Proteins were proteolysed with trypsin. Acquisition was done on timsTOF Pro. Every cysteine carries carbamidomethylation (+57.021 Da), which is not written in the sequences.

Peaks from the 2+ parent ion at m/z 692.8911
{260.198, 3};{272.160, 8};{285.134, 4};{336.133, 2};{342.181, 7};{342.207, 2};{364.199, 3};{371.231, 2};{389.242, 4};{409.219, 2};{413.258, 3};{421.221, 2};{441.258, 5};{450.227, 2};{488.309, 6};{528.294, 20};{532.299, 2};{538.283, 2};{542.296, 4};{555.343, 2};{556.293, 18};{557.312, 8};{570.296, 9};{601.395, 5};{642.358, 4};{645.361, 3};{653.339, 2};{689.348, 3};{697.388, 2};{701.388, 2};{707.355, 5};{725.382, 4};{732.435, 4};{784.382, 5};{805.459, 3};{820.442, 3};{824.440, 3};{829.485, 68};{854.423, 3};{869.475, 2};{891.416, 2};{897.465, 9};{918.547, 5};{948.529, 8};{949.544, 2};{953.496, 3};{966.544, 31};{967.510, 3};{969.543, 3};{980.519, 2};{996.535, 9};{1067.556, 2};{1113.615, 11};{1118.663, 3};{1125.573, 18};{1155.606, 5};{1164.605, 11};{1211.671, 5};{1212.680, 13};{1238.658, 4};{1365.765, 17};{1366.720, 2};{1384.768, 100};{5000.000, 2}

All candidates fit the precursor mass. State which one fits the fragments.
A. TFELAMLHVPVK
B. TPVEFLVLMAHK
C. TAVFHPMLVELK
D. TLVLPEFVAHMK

It is C, TAVFHPMLVELK.

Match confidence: 0.99
Peak labels: 260.198 y2; 389.242 y3; 488.309 y4; 601.395 y5; 732.435 y6; 829.485 y7; 966.544 y8; 1113.615 y9; 557.312 y9^2; 1212.680 y10; 642.358 y11^2; 272.160 b3; 556.293 b5; 653.339 b6; 784.382 b7; 897.465 b8; 996.535 b9; 1125.573 b10; 1238.658 b11; 371.231 y3-18; 948.529 y8-18; 538.283 b5-18; 528.294 a5; 869.475 a8; 1384.768 precursor; 285.134 int(FH); 570.296 int(PMLVE)